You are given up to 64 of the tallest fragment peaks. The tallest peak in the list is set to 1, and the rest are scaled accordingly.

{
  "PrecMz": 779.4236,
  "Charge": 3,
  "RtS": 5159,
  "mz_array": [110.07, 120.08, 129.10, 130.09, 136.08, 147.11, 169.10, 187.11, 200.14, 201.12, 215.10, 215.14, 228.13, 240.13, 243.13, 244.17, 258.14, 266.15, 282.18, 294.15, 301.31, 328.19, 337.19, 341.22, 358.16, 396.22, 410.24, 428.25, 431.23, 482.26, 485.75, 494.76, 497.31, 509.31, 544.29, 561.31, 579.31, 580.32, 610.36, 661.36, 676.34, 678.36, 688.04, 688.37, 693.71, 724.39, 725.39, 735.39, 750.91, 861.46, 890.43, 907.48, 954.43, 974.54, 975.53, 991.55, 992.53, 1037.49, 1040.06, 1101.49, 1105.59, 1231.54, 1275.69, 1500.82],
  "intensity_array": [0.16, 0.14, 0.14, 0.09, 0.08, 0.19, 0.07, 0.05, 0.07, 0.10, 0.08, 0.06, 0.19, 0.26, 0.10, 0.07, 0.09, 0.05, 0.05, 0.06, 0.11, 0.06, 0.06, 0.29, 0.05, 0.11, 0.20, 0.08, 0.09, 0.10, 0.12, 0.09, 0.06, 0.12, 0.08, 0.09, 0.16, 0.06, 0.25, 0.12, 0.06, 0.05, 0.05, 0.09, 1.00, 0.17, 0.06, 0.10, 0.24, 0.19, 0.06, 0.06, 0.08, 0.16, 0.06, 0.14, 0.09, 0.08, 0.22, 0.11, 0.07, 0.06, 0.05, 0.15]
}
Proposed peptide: GSLPPAALEPQTTVIHNPVD[Dehydrated]GIK (prob. 0.35) or something else (prob. 0.65)
Measured neutral mass: 2335.249 Da
Fragment matches:
693.71: y20 3+
240.13: b3-H2O
610.36: y6
750.91: y14 2+
1040.06: y20 2+
147.11: y1
861.46: y8
724.39: y7
579.31: y11-NH3 2+
110.07: immonium H
974.54: y9
1500.82: y14
991.55: y19 2+
129.10: y1-H2O
396.22: y4-H2O
482.26: PAALE internal
130.09: y1-NH3
258.14: b3
431.23: y8 2+
907.48: y17 2+
337.19: b4-H2O
1275.69: y12
266.15: PPA internal

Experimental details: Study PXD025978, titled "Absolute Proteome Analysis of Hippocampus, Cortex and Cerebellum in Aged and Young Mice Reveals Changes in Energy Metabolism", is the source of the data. Derived from Mus musculus. Experimental condition: strain: C57BL/10J; extract: SDS lysate, MED FASP LysC and trypsin digest. Enzyme: trypsin. Acquired on Q Exactive HF with HCD.